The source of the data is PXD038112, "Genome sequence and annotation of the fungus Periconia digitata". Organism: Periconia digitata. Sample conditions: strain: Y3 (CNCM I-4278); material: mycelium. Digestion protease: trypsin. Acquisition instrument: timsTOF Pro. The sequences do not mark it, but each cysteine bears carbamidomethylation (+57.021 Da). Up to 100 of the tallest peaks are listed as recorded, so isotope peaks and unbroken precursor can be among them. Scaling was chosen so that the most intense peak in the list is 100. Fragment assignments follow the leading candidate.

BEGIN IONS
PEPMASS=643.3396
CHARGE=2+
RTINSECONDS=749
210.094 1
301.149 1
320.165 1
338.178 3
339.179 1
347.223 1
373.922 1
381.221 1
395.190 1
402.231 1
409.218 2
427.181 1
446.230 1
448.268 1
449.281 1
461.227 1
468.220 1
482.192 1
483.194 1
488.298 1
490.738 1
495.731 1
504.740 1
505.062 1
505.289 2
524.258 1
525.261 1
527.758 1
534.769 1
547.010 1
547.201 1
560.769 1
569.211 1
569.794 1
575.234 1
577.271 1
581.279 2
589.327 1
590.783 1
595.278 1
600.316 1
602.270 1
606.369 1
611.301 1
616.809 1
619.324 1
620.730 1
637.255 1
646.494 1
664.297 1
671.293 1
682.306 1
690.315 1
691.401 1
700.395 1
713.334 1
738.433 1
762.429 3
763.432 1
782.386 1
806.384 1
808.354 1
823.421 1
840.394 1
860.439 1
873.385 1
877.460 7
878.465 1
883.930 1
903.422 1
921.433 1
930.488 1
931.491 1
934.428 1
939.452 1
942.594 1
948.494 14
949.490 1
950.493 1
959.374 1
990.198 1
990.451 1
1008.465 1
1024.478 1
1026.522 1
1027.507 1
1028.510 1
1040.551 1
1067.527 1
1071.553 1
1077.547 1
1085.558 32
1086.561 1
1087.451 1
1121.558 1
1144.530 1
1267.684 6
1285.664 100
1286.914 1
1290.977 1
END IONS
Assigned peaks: {"347.223": "y3", "448.268": "y4", "505.289": "y5", "691.401": "y7", "762.429": "y8", "877.460": "y9", "948.494": "y10", "1085.558": "y11", "338.178": "b3", "409.218": "b4", "595.278": "b6", "682.306": "b7", "939.452": "b10", "860.439": "y9-NH3", "930.488": "y10-H2O", "1067.527": "y11-H2O", "534.769": "y11-NH3^2", "320.165": "b3-H2O", "577.271": "b6-H2O", "664.297": "b7-H2O", "921.433": "b10-H2O", "461.227": "b10-H2O^2", "1008.465": "b11-H2O", "504.740": "b11-H2O^2", "1121.558": "b12-H2O", "381.221": "a4", "1285.664": "p", "339.179": "b3 13C", "763.432": "y8 13C", "878.465": "y9 13C", "931.491": "y10-H2O 13C", "949.490": "y10 13C", "950.493": "y10 13C2", "1086.561": "y11 13C"}
Potential peptides:
- SIHADASVGTSIK 90%
Modifications: none
Formula: C54H92N16O20
Monoisotopic mass: 1284.6674 Da
Error: -2.1 ppm
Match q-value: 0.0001
Protein's organism: Periconia digitata
Observed mass: 1284.665 Da
Stretches of unproven order: S1-I2, S11-K13